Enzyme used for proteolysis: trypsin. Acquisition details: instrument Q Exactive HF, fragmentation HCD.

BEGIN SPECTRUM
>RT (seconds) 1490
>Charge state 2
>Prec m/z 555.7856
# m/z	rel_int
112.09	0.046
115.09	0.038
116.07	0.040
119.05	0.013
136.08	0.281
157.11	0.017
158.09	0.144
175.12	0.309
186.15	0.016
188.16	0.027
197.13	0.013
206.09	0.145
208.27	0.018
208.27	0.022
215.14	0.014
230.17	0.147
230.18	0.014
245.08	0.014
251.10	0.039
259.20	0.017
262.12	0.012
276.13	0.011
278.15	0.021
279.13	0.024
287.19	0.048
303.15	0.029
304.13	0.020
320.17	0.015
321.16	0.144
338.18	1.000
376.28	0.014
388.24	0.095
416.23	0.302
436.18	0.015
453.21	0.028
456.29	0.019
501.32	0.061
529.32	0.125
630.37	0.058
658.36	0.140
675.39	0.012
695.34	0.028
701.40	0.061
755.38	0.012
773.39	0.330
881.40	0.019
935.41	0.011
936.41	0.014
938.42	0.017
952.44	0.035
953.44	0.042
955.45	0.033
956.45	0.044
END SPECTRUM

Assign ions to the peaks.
{"175.12": "y1", "338.18": "y2", "453.21": "y3", "695.34": "y5", "287.19": "b1", "416.23": "b2", "529.32": "b3", "658.36": "b4", "773.39": "b5", "157.11": "y1-H2O", "158.09": "y1-NH3", "320.17": "y2-H2O", "321.16": "y2-NH3", "436.18": "y3-NH3", "755.38": "b5-H2O", "259.20": "a1", "388.24": "a2", "501.32": "a3", "630.37": "a4", "245.08": "internal ED", "112.09": "immonium R-NH3", "136.08": "immonium Y", "230.17": "cleaved tag"}

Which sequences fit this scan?
[+229.1629]-GEIEDYR, probability 0.99

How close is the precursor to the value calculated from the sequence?
Theory gives m/z 555.7851; the error is then +0.9 ppm.